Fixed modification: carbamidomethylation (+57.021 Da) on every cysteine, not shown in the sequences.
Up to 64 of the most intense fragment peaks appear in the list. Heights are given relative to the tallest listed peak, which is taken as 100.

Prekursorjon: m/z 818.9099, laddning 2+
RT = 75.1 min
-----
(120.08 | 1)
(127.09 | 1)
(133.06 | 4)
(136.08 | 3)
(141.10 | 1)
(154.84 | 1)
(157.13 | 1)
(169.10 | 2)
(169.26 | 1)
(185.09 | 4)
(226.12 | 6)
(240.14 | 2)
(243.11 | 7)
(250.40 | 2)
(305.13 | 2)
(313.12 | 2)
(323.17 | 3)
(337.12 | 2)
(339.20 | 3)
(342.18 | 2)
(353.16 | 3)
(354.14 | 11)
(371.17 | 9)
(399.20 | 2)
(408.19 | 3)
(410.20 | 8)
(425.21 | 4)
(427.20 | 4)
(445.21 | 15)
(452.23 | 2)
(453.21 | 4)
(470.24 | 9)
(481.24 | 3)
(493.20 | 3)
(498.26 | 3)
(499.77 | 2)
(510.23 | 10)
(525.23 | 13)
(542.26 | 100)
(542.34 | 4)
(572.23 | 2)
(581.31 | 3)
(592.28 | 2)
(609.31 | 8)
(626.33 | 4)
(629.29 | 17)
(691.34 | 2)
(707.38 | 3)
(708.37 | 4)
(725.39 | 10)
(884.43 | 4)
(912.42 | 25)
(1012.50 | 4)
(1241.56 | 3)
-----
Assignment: QNQVGVVPWSPPQSN [99%]
Mods: none
Calculated mass: 1635.8005 Da
Explained intensity: 82%
Bond coverage: 9 of 14
Protein match: ATP-dependent RNA helicase A (DHX9, Q08211)
Protein positions: 324-338
Order not shown by the fragments: Q1-N2, G5-V6, P8-W9, P12-S14
Annotated peaks: 542.26 is y(5), 912.42 is y(8), 629.29 is y(6), 445.21 is y(4), 525.23 is y(5)-NH3, 354.14 is b(3)-NH3, 725.39 is b(7), 510.23 is b(5)-NH3, 470.24 is b(4), 371.17 is b(3), 410.20 is internal-SPPQ, 609.31 is b(6)-NH3, 243.11 is b(2), 226.12 is internal-PQ, 626.33 is b(6), 708.37 is b(7)-NH3, 133.06 is y(1), 453.21 is b(4)-NH3, 185.09 is internal-SP, 427.20 is y(4)-H2O, 353.16 is b(3)-H2O, 323.17 is internal-PPQ, 707.38 is b(7)-H2O, 342.18 is internal-NQV, 452.23 is b(4)-H2O, 399.20 is internal-NQVG

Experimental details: Derived from Homo sapiens. Sample conditions: material: cultured cells; fraction: HILIC fraction 13. Fragmentation technique: HCD.